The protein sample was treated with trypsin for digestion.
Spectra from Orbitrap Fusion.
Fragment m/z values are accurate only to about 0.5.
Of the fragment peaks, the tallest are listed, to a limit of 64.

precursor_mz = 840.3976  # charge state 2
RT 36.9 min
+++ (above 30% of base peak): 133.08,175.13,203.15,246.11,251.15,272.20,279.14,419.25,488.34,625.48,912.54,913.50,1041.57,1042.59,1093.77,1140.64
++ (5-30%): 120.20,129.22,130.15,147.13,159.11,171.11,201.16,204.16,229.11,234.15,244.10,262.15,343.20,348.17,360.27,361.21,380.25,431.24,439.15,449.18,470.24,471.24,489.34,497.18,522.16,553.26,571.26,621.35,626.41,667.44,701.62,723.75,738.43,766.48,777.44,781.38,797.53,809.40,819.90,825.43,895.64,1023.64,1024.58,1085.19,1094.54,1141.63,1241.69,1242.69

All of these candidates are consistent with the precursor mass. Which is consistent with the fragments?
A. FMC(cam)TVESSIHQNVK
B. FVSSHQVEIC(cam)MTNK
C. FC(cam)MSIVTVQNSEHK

The peptide is FMC(cam)TVESSIHQNVK (A).

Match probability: 99%
Ion assignments:
  251.15 a_2
  625.48 y_5
  1041.57 y_9
  279.14 b_2
  1042.59 y_9 13C
  912.54 y_8
  1140.64 y_10
  488.34 y_4
  246.11 y_2
  439.15 b_3
  343.20 y_3-NH3
  626.41 y_5 13C
  1141.63 y_10 13C
  825.43 y_7
  1241.69 y_11
  470.24 y_4-H2O
  738.43 y_6
  129.22 y_1-H2O
  621.35 b_5-H2O or y_11²⁺
  522.16 b_4-H2O
  701.62 y_12²⁺
  147.13 y_1
  1024.58 y_9-NH3
  360.27 y_3